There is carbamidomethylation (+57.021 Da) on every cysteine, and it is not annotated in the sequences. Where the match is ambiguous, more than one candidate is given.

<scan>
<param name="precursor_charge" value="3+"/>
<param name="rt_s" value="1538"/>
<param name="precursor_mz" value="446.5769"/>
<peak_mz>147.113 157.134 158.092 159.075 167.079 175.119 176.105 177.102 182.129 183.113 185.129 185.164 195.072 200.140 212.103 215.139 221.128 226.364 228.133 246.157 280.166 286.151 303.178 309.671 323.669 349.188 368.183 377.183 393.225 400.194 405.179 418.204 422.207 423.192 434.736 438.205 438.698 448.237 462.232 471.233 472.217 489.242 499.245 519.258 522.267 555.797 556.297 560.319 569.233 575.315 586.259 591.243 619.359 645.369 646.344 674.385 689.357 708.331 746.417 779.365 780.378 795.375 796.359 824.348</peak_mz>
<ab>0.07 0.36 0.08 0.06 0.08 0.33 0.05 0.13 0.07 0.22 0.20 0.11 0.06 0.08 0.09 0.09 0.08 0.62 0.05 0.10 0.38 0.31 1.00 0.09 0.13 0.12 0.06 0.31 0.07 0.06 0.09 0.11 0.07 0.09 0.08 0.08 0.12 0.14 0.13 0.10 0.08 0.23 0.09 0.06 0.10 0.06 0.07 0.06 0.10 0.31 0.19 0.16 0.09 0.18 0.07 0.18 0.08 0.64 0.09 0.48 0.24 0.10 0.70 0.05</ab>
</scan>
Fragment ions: y1 +R at 175.119; y2 +A at 246.157; y4 +SE at 462.232; y5 +L at 575.315; y6 +V at 674.385; y8^2+ +GH at 434.736; y10^2+ +LE at 555.797; b2 +QV at 228.133; y1-NH3 at 158.092; b6-H2O^2+ at 323.669; a2 at 200.140; y10^2+ isotope at 556.297
Hits:
1. QVLEGHVLSEAR, 0.90
Molecular formula: C57H96N18O19; Precursor error: -0.8 ppm; Intensity explained: 15%; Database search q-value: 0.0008; Order taken from the database: Q1-V2, L3-E4, G5-H6, S9-E10

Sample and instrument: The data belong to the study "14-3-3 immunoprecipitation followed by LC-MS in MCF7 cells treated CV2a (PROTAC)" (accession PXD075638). Taxonomy: Homo sapiens. Recorded for this sample: strain: MCF7; material: cells; extract: pan-14-3-3 immunoprecipitation. The sample was digested using trypsin. Tandem mass spectra were obtained on Orbitrap Exploris 480 by means of HCD fragmentation.